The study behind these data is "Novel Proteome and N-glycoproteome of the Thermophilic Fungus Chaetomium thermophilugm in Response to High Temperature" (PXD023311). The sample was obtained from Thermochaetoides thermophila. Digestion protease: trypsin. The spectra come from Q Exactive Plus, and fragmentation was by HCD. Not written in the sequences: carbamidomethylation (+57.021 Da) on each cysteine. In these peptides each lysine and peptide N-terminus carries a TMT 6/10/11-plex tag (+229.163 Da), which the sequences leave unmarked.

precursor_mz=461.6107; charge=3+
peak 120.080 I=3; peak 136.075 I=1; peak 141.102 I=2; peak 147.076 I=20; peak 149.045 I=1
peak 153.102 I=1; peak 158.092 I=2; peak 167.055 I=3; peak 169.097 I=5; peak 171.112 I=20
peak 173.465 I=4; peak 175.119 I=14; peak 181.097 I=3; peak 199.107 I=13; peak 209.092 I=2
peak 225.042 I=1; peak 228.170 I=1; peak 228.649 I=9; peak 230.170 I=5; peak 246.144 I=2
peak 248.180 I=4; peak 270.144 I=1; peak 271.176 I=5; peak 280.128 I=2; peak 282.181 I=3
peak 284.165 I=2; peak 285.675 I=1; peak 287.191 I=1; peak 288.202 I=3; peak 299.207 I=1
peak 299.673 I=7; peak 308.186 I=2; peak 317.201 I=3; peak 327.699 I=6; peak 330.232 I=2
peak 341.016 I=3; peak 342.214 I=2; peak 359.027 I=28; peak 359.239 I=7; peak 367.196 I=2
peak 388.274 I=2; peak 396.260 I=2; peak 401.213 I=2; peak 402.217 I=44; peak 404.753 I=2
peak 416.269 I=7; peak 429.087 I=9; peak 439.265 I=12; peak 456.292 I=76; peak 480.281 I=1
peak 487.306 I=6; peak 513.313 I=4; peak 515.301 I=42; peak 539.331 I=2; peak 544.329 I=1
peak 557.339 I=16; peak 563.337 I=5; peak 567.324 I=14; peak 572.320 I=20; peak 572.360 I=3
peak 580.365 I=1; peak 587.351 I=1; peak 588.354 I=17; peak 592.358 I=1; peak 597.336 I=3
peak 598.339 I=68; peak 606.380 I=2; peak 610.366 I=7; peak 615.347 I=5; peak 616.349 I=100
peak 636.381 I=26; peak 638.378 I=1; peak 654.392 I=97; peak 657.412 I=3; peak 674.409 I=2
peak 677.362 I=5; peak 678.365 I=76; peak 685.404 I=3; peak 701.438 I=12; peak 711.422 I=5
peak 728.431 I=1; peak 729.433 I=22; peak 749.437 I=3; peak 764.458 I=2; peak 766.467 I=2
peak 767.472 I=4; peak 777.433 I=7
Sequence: GDLTLPTPALR
Estimated confidence: 99%
Mods: only the fixed ones
Molecular formula: C59[13C]4H108N15[15N]O18
Precursor error: -2.1 ppm
Matched intensity: 69%
Bonds covered: 10 of 10
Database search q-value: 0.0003
Protein's organism: Chaetomium thermophilum
Measured neutral mass: 1381.810 Da
Residues whose order the peaks leave open: none
Peak labels:
- y1, 175.119
- y2, 288.202
- y3, 359.239
- y4, 456.292
- y4^2, 228.649
- y5, 557.339
- y6, 654.392
- y6^2, 327.699
- y7, 767.472
- b1, 287.191
- b2, 402.217
- b3, 515.301
- b4, 616.349
- b5, 729.433
- y1-17, 158.092
- y2-17, 271.176
- y3-17, 342.214
- y4-17, 439.265
- y5-18, 539.331
- y6-18, 636.381
- b4-18, 598.339
- b5-18, 711.422
- a3, 487.306
- a4, 588.354
- a5, 701.438
- int. PA-28, 141.102
- int. PA, 169.097
- int. PT-28, 171.112
- int. PT-18, 181.097
- int. PT, 199.107
- int. TPA, 270.144
- int. PAL, 282.181
- int. PTPA, 367.196
- int. PTPAL, 480.281
- tag ion, 230.170